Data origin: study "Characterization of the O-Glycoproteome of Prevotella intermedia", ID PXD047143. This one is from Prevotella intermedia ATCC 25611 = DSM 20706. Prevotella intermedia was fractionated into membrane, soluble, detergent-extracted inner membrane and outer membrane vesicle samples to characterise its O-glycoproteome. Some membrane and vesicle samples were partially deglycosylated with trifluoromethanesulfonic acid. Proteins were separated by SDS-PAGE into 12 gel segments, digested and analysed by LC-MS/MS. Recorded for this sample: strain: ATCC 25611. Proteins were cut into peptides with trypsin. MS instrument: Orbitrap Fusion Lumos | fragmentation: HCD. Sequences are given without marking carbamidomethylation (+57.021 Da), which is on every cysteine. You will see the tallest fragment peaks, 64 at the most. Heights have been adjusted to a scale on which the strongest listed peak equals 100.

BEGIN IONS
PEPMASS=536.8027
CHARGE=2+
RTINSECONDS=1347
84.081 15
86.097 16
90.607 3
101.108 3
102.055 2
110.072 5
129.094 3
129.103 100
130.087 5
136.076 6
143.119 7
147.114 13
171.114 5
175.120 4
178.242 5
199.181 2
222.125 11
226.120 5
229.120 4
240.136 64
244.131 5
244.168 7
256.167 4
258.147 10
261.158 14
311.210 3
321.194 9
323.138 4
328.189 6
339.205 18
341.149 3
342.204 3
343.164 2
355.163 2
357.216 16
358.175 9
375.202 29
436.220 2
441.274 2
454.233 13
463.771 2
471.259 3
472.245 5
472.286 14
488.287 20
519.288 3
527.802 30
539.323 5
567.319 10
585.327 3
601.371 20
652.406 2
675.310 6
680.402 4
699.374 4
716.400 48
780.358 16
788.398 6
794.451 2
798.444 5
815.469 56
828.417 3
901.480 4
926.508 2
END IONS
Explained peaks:
147.114: y(1)
261.158: y(2)
375.202: y(3)
488.287: y(4)
601.371: y(5)
716.400: y(6)
815.469: y(7)
472.286: y(8)(2+)
258.147: b(2)
357.216: b(3)
472.245: b(4)
585.327: b(5)
926.508: b(8)
129.103: y(1)-H2O
130.087: y(1)-NH3
244.131: y(2)-NH3
358.175: y(3)-NH3
471.259: y(4)-NH3
699.374: y(6)-NH3
798.444: y(7)-NH3
463.771: y(8)-NH3(2+)
240.136: b(2)-H2O
339.205: b(3)-H2O
454.233: b(4)-H2O
567.319: b(5)-H2O
680.402: b(6)-H2O
794.451: b(7)-H2O
102.055: a(1)
527.802: precursor-H2O(2+)
229.120: internal DL
328.189: internal VDL
342.204: internal DLI
441.274: internal VDLI
84.081: immonium K-NH3
86.097: immonium L/I
101.108: immonium K
Proposed sequence: EKVDLINNK
Match confidence: 99%
Molecular formula: C46H81N13O16 | Calculated mass: 1071.5924 Da | Error: -1.5 ppm | Intensity explained: 81% | Bond coverage: 8 of 8 | Measured neutral mass: 1071.591 Da